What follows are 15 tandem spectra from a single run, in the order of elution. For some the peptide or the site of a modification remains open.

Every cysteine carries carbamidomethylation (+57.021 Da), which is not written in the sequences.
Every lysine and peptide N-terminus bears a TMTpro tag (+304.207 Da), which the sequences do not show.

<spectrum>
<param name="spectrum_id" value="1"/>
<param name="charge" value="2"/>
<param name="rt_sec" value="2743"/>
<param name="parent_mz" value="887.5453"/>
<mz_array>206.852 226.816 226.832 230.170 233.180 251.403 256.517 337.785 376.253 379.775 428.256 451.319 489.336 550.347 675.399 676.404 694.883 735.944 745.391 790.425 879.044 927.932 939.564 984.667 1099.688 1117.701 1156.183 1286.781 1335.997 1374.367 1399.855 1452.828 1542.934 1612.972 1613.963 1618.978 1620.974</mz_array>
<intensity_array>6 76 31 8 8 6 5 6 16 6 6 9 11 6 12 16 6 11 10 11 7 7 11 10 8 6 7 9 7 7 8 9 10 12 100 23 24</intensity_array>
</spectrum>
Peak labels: 376.253 b1, 451.319 y1, 489.336 b2, 550.347 y4++, 675.399 b4, 790.425 b5, 879.044 precursor-NH3++, 984.667 y3, 1099.688 y4
Best hit: AIADDTKK 98%
PTMs: only the fixed ones | Monoisotopic mass: 1773.0818 Da | Bond coverage: 5 of 7 | Measured neutral mass: 1773.076 Da | Order taken from the database: A3-D4, T6-K7

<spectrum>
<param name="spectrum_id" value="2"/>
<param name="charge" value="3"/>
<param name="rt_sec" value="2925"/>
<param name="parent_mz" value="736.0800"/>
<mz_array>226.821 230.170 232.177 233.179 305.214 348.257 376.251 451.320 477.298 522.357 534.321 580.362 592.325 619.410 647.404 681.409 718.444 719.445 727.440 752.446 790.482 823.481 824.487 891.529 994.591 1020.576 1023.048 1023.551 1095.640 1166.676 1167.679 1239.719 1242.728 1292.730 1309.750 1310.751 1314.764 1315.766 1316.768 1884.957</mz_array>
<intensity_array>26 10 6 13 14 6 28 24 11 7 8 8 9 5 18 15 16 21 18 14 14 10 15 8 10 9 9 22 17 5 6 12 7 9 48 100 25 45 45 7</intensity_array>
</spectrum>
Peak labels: 305.214 tag ion, 451.320 y1, 477.298 b2, 522.357 y2, 592.325 b3
Best hit: TADGKWTSNDAK 90%
PTMs: only the fixed ones | Monoisotopic mass: 2205.2211 Da | Bond coverage: 4 of 11 | Measured neutral mass: 2205.218 Da | Order taken from the database: T1-A2, G4-D10
Apparently also in the isolation window: ATGLAATEK (2+), giving 534.321 b3, 580.362 y2, 647.404 b4, 681.409 y3, 718.444 b5, 752.446 y4, 823.481 y5

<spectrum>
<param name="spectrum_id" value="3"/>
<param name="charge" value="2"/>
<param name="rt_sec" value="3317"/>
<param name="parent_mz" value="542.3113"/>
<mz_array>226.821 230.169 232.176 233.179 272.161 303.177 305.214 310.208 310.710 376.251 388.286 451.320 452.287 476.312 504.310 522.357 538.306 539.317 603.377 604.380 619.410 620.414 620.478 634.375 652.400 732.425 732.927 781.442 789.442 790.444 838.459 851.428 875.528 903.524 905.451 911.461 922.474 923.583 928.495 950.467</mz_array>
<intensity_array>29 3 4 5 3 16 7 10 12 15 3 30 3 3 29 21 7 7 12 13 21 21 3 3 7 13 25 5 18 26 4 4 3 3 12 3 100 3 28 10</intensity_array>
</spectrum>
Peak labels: 303.177 y3, 305.214 tag ion, 452.287 b1, 539.317 b2, 652.400 b3, 781.442 b4, 838.459 b5
Best hit: FSIEGAR 90%
PTMs: only the fixed ones | Monoisotopic mass: 1082.6045 Da | Bond coverage: 5 of 6 | Measured neutral mass: 1082.608 Da | Order taken from the database: A6-R7

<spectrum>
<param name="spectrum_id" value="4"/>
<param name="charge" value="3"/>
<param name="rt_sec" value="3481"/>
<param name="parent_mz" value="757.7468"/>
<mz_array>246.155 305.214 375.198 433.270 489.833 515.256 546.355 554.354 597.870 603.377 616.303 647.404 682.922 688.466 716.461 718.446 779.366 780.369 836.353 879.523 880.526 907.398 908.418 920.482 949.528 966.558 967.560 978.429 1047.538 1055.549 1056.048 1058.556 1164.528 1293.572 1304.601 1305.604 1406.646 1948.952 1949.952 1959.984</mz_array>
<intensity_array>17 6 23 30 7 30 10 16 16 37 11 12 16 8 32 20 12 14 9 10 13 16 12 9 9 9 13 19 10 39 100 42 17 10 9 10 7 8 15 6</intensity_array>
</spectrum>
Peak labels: 246.155 y2, 305.214 tag ion, 375.198 y3, 433.270 b1, 489.833 b3++, 554.354 b4++, 597.870 b5++, 647.404 b6++, 682.922 b7++, 718.446 b8++, 836.353 y7, 907.398 y8, 978.429 y9, 1164.528 y11, 1293.572 y12, 1406.646 y13
Best hit: QKLESVAAMSQDEAR 99%
PTMs: only the fixed ones | Monoisotopic mass: 2270.2186 Da | Bond coverage: 10 of 14 | Measured neutral mass: 2270.219 Da | Order taken from the database: M9-D12, A14-R15
Apparently also in the isolation window: QIGIYSPNGQQYTPQDR (3+), giving 515.256 y4, 546.355 b2, 603.377 b3, 616.303 y5, 716.461 b4, 779.366 y6, 879.523 b5, 966.558 b6

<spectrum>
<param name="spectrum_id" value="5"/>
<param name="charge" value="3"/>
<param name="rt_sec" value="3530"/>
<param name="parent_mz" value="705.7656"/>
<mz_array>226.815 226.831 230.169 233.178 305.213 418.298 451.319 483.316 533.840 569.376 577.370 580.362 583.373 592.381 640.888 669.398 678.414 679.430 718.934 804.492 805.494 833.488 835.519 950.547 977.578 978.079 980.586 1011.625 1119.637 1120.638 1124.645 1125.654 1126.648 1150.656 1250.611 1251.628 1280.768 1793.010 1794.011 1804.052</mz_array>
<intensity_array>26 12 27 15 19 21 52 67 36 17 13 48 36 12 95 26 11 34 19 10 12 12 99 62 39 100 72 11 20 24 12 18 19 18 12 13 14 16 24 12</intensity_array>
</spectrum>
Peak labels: 305.213 tag ion, 418.298 b1, 451.319 y1, 483.316 b3++, 533.840 b4++, 580.362 y2, 583.373 b5++, 679.430 y3, 835.519 y5
Best hit: LKDTVNGVVEK as its M+1 isotope 90%
PTMs: only the fixed ones | Monoisotopic mass: 2113.2928 Da | Bond coverage: 8 of 10 | Measured neutral mass: 2114.275 Da (M+1 peak) | Order taken from the database: K2-D3, G7-V8

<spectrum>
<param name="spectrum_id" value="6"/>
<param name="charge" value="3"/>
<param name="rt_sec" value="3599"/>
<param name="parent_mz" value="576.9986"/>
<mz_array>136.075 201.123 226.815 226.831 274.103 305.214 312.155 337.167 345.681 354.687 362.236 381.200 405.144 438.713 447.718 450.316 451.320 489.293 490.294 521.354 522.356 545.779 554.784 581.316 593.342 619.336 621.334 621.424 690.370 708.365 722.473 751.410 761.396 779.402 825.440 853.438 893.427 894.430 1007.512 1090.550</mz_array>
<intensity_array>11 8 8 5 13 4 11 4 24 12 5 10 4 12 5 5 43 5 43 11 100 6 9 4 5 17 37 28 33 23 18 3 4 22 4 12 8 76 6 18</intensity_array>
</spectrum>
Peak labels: 201.123 internal TV, 274.103 internal SAD, 305.214 tag ion, 362.236 b1, 405.144 internal MSAD, 451.320 y1, 490.294 b2, 522.356 y2, 593.342 a3, 621.334 b3, 621.424 y3, 708.365 b4, 722.473 y4, 751.410 a5, 761.396 b5-H2O, 779.402 b5, 894.430 b6, 1007.512 b7, 1090.550 b8-H2O
Best hit: GQMSADLTVAK 99%
PTMs: only the fixed ones | Monoisotopic mass: 1727.9737 Da | Bond coverage: 10 of 10 | Measured neutral mass: 1727.974 Da | Order taken from the database: none

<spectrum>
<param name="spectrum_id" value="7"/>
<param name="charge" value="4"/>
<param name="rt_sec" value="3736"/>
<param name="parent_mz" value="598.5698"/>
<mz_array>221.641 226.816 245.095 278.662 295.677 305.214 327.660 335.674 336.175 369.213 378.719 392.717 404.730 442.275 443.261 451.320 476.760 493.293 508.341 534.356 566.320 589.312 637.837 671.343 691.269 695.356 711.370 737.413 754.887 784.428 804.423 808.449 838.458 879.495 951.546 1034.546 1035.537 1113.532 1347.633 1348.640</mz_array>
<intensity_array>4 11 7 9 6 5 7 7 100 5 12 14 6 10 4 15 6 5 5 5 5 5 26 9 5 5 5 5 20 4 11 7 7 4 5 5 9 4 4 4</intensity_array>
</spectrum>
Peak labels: 221.641 b1++, 278.662 b2++, 305.214 tag ion, 327.660 b3-NH3++, 336.175 b3++, 392.717 b4++, 442.275 b1, 443.261 y4++, 451.320 y1, 476.760 b6-H2O++, 589.312 y6++, 637.837 y7++, 671.343 b3, 711.370 y8++, 754.887 y9++, 784.428 b4, 804.423 y10++
Best hit: HNDLVSFPYEDRYK 99%
PTMs: only the fixed ones | Monoisotopic mass: 2390.2516 Da | Bond coverage: 10 of 13 | Measured neutral mass: 2390.250 Da | Order taken from the database: Y9-E10, D11-Y13

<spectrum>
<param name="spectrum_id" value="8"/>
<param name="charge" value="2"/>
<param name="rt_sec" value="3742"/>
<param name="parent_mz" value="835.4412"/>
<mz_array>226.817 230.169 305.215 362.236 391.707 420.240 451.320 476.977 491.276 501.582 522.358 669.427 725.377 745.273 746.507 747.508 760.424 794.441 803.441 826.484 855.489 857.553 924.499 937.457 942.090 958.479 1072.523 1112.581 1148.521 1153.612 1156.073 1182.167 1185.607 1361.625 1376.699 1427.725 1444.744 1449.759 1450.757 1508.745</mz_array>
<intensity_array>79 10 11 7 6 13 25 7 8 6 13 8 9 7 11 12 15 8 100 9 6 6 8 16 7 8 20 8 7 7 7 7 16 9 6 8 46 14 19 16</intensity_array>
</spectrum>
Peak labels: 305.215 tag ion, 362.236 b1, 451.320 y1, 491.276 b2, 522.358 y2, 669.427 y3, 725.377 b4, 803.441 precursor-CH4SO++, 937.457 b6-CH4SO, 1148.521 b7
Best hit: GEFSM[Oxidation]EFAK 90%
PTMs: oxidation on M5 | Monoisotopic mass: 1668.8678 Da | Bond coverage: 6 of 8 | Measured neutral mass: 1668.868 Da | Order taken from the database: F3-S4, M5-E6

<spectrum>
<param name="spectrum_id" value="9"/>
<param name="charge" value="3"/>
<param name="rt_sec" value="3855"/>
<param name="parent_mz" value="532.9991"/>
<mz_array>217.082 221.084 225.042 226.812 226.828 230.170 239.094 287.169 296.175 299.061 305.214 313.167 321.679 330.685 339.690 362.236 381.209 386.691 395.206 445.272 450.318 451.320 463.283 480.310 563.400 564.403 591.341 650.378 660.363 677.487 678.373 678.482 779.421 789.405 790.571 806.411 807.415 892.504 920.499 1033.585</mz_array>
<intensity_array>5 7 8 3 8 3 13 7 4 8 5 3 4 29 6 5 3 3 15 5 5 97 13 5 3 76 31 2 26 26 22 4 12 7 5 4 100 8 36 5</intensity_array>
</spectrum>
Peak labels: 217.082 internal SE, 305.214 tag ion, 362.236 b1, 445.272 b2-H2O, 451.320 y1, 463.283 b2, 564.403 y2, 591.341 b3, 650.378 a4, 660.363 b4-H2O, 677.487 y3, 678.373 b4, 779.421 a5, 789.405 b5-H2O, 790.571 y4, 807.415 b5, 892.504 a6, 920.499 b6, 1033.585 b7
Best hit: GTQSELLIK 99%
PTMs: only the fixed ones | Monoisotopic mass: 1595.9744 Da | Bond coverage: 8 of 8 | Measured neutral mass: 1595.975 Da | Order taken from the database: none

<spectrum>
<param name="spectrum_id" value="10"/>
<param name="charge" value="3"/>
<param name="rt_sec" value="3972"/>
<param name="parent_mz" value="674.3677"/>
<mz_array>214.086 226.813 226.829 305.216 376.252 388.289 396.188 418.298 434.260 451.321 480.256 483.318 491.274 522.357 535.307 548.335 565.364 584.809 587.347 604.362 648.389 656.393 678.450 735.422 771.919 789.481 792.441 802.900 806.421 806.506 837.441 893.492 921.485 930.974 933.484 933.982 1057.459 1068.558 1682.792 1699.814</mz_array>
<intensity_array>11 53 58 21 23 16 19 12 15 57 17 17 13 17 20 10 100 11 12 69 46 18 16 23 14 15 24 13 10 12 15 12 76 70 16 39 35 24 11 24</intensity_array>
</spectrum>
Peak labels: 305.216 tag ion, 434.260 b1, 451.321 y1, 535.307 b2, 548.335 y2-NH3, 565.364 y2, 648.389 b3, 678.450 y3, 735.422 b4, 789.481 y4-NH3, 792.441 b5, 806.506 y4, 893.492 a6, 921.485 b6, 1068.558 b7
Best hit: ETLSGEFM[Oxidation]QINK 99%
PTMs: oxidation on M8 | Monoisotopic mass: 2020.0796 Da | Bond coverage: 11 of 11 | Measured neutral mass: 2020.081 Da | Order taken from the database: none

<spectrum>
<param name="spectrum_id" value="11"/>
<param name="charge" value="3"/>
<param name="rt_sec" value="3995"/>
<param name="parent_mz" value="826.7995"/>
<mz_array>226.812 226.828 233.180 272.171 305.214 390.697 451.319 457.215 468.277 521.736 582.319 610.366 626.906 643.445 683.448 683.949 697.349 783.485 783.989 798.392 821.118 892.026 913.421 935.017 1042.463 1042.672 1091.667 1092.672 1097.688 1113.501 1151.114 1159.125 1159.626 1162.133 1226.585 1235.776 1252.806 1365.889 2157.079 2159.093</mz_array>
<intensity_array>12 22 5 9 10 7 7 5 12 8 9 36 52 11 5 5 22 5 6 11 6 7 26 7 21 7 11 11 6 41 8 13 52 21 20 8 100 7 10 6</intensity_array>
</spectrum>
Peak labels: 272.171 y2, 305.214 tag ion, 468.277 b1, 582.319 b2, 610.366 y5, 626.906 y8++, 643.445 internal PLK, 683.448 y9++, 683.949 y9++ M+1, 697.349 b3, 783.485 y11++, 783.989 y11++ M+1, 798.392 b4, 821.118 precursor-NH3+++, 913.421 b5, 935.017 b11++, 1042.463 b6, 1042.672 y6, 1113.501 b7, 1226.585 b8, 1235.776 y8-NH3, 1252.806 y8, 1365.889 y9
Best hit: YNDTDEAIPLKPIQPR 99%
PTMs: only the fixed ones | Monoisotopic mass: 2477.3775 Da | Bond coverage: 11 of 15 | Measured neutral mass: 2477.377 Da | Order taken from the database: P9-L10, P12-Q14, P15-R16

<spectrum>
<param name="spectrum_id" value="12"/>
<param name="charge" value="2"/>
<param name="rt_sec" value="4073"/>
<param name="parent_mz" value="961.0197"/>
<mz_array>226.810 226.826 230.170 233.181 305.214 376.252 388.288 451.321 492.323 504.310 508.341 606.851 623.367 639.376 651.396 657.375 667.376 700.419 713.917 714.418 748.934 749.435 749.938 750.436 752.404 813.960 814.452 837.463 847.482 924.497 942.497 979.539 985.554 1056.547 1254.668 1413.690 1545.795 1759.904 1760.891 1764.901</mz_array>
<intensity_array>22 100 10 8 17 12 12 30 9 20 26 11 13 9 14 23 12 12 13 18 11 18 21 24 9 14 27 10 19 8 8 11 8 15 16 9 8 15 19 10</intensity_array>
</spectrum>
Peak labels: 305.214 tag ion, 376.252 b1, 451.321 y1, 504.310 b2, 508.341 y2, 623.367 y3, 639.376 a3, 667.376 b3, 752.404 y4, 814.452 b4, 847.482 y5-H2O, 924.497 b5-H2O, 942.497 b5, 979.539 y6, 1056.547 b6, 1254.668 y8, 1413.690 b9, 1545.795 y10
Best hit: AQYFQNLEDGK 99%
PTMs: only the fixed ones | Monoisotopic mass: 1920.0238 Da | Bond coverage: 10 of 10 | Measured neutral mass: 1920.025 Da | Order taken from the database: none

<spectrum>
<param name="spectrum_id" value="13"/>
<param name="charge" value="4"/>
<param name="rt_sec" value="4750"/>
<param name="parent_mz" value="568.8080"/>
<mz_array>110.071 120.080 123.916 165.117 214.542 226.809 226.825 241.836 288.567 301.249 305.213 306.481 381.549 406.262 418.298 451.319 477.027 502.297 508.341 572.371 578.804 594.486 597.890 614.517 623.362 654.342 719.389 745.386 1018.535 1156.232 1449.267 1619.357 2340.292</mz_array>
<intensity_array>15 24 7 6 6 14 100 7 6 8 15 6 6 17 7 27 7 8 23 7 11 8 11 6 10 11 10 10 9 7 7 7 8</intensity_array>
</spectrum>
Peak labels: 110.071 immonium H, 120.080 immonium F, 305.213 tag ion, 406.262 b1, 451.319 y1, 508.341 y2, 623.362 y3, 719.389 b4, 1018.535 b7
Best hit: TPTDVEAHLFSFDGK 90%
PTMs: only the fixed ones | Monoisotopic mass: 2271.2032 Da | Bond coverage: 6 of 14 | Measured neutral mass: 2271.203 Da | Order taken from the database: P2-D4, V5-A7, H8-F12

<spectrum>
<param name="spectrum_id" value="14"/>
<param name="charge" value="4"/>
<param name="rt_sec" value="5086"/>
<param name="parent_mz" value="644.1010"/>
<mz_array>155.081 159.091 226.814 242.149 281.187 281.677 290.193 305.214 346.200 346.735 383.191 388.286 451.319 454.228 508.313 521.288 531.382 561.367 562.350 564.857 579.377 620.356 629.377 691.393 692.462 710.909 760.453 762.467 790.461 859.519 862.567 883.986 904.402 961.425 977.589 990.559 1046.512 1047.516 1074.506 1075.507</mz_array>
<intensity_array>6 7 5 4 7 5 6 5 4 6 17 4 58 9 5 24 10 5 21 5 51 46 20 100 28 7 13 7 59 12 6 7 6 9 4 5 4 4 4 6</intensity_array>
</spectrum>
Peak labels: 159.091 immonium W, 305.214 tag ion, 451.319 y1, 508.313 b6++, 564.857 b7++, 629.377 b8++, 710.909 b9++
Best hit: RIENVVLEYWQDADSK 90%
PTMs: only the fixed ones | Monoisotopic mass: 2572.3782 Da | Bond coverage: 5 of 15 | Measured neutral mass: 2572.375 Da | Order taken from the database: R1-V6, W10-S15

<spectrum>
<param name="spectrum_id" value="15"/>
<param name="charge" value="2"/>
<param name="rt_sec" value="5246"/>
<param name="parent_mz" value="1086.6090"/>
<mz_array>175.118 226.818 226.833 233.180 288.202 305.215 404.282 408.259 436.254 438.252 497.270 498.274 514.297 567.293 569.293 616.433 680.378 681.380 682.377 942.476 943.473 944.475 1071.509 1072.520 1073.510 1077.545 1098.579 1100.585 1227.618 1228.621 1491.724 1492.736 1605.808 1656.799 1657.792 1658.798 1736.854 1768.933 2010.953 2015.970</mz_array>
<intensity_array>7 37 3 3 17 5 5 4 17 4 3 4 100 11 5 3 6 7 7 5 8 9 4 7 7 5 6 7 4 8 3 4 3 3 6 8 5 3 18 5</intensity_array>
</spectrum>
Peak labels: 175.118 y1, 305.215 tag ion, 404.282 b1, 616.433 b3, 1768.933 y17
Best hit: VVLGSEVSPIANIIEDGR 60%
Measured neutral mass: 2171.203 Da
Apparently also in the isolation window: MMLFDEPTSALDPELR (2+), giving 288.202 y2, 514.297 y4, 567.293 b2, 680.378 b3, 942.476 b5, 1098.579 y10, 1227.618 y11

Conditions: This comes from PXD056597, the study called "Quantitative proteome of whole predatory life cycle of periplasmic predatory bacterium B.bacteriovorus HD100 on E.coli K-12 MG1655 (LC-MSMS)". The sample was obtained from Bdellovibrio bacteriovorus HD100. The sample: strain: HD100 and K-12 MG1655; material: cell pellet; genotype: wild type; medium: Ca/HEPES buffer. Protease: trypsin. The measurements were made on Orbitrap Fusion Lumos.